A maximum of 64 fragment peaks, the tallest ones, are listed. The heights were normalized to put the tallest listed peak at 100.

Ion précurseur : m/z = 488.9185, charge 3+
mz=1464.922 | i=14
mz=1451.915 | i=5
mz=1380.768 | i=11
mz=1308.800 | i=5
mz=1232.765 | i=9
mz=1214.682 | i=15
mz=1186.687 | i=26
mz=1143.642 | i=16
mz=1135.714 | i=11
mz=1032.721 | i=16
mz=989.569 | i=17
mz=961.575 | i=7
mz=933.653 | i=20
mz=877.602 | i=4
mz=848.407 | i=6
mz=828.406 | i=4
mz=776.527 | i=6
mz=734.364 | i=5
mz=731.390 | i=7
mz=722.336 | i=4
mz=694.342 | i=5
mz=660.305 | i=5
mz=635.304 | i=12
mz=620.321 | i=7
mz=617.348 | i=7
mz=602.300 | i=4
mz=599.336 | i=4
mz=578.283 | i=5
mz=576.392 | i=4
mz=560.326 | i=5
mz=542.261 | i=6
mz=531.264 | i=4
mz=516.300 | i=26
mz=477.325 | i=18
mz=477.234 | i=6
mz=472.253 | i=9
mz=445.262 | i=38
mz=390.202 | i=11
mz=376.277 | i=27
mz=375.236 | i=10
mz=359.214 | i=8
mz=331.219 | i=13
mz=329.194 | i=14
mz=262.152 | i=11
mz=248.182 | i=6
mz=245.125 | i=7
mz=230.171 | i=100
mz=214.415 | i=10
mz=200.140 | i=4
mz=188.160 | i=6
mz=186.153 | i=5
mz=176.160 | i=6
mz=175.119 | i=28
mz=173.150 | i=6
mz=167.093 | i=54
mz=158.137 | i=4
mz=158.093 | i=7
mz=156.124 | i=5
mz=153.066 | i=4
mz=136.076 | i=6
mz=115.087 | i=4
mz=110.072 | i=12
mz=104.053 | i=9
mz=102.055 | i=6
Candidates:
1. [TMT6plex]-TNATNNMNLSR (99%)
PTMs: a TMT 6/10/11-plex tag on the N-terminus
Calculated mass: 1463.7354 Da
Precursor mass error: -1.2 ppm
Source protein: E3 ubiquitin-protein ligase HECTD1 (HECTD1, Q9ULT8)
Marked peaks: tag ion (230.17) | b2 (445.26) | y1 (175.12) | b3 (516.30) | b1 (331.22) | y2 (262.15) | y3 (375.24) | imm(M) (104.05) | y4-NH3 (472.25) | y5 (620.32) | y1-NH3 (158.09) | b4 (617.35) | y2-NH3 (245.13) | b5 (731.39) | y7 (848.41) | y6 (734.36) | b4-H2O (599.34) | b6-NH3 (828.41)

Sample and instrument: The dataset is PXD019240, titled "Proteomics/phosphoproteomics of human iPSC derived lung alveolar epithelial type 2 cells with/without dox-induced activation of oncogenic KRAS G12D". Sample from Homo sapiens. Conditions of this sample: strain: iPSC line with NKX2-1 GFP and SFTPC tdTomato reporters; material: iPSC-derived alveolar epithelial type 2 cells; genotype: doxycycline-inducible KRAS G12D in AAVS1; extract: whole proteome; tmt mix: doxycycline vs vehicle. The peptides result from digestion with trypsin. Instrument for these spectra: Q Exactive HF-X. Processing: isotope clusters collapsed and converted to charge 1; other peaks left as measured.